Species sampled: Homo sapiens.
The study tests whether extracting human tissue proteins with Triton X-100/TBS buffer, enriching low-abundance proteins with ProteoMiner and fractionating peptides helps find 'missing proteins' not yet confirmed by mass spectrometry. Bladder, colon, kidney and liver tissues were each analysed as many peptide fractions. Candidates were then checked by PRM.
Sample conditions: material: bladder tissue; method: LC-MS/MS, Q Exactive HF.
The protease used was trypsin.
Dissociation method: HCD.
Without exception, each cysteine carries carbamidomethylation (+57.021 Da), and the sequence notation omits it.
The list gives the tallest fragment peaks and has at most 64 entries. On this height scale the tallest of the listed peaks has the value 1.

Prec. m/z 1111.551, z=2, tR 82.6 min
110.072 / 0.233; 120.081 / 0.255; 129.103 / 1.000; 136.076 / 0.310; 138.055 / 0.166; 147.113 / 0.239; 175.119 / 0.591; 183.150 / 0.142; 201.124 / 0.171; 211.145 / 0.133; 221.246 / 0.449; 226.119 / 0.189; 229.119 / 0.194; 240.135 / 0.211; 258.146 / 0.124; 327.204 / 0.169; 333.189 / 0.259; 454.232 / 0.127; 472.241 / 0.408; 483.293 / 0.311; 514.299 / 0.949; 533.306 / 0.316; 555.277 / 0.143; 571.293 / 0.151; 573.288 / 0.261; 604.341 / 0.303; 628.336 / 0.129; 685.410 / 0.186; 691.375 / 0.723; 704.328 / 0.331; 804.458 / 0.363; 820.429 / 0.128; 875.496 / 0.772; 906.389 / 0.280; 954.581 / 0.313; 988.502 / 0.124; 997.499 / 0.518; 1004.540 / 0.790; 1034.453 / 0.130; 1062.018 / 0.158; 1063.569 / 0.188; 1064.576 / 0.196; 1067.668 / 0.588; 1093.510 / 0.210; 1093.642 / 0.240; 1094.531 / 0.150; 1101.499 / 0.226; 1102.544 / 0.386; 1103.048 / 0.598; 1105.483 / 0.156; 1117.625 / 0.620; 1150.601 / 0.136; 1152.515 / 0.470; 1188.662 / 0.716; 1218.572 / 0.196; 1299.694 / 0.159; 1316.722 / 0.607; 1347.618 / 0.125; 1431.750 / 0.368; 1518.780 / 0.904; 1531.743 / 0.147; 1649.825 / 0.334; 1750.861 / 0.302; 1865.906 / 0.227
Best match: VEKDTMSDQALEALSASLGTR
Confidence in the match: 0.99
Runners-up: none in contention
Modified residues: none | Formula: C91H156N26O36S | Calculated mass: 2221.0896 Da | Bond coverage: 18 of 20 | Source protein: Calpastatin (CAST, P20810) | Protein positions: 281-301 | Taxon: Homo sapiens | Neutral mass: 2221.087 Da
Matched peaks:
110.072 / 0.233 (?); 120.081 / 0.255 (?); 129.103 / 1.000 (?); 136.076 / 0.310 (?); 138.055 / 0.166 (?); 147.113 / 0.239 (?); 175.119 / 0.591 (y1); 183.150 / 0.142 (?); 201.124 / 0.171 (a2); 211.145 / 0.133 (?); 221.246 / 0.449 (?); 226.119 / 0.189 (?); 229.119 / 0.194 (b2); 240.135 / 0.211 (int(EK-H2O)); 258.146 / 0.124 (int(EK)); 327.204 / 0.169 (?); 333.189 / 0.259 (y3); 454.232 / 0.127 (b4-H2O); 472.241 / 0.408 (b4); 483.293 / 0.311 (?); 514.299 / 0.949 (?); 533.306 / 0.316 (y5); 555.277 / 0.143 (b5-H2O); 571.293 / 0.151 (?); 573.288 / 0.261 (b5); 604.341 / 0.303 (y6); 628.336 / 0.129 (?); 685.410 / 0.186 (?); 691.375 / 0.723 (y7); 704.328 / 0.331 (b6); 804.458 / 0.363 (y8); 820.429 / 0.128 (?); 875.496 / 0.772 (y9); 906.389 / 0.280 (b8); 954.581 / 0.313 (?); 988.502 / 0.124 (y19-H2O++); 997.499 / 0.518 (y19++); 1004.540 / 0.790 (y10); 1034.453 / 0.130 (b9); 1062.018 / 0.158 (y20++); 1063.569 / 0.188 (?); 1064.576 / 0.196 (?); 1067.668 / 0.588 (?); 1093.510 / 0.210 (?); 1093.642 / 0.240 (?); 1094.531 / 0.150 (?); 1101.499 / 0.226 (?); 1102.544 / 0.386 (p-H2O++); 1103.048 / 0.598 (p-NH3++); 1105.483 / 0.156 (b10); 1117.625 / 0.620 (y11); 1150.601 / 0.136 (?); 1152.515 / 0.470 (?); 1188.662 / 0.716 (y12); 1218.572 / 0.196 (b11); 1299.694 / 0.159 (y13-NH3); 1316.722 / 0.607 (y13); 1347.618 / 0.125 (b12); 1431.750 / 0.368 (y14); 1518.780 / 0.904 (y15); 1531.743 / 0.147 (b14); 1649.825 / 0.334 (y16); 1750.861 / 0.302 (y17); 1865.906 / 0.227 (y18)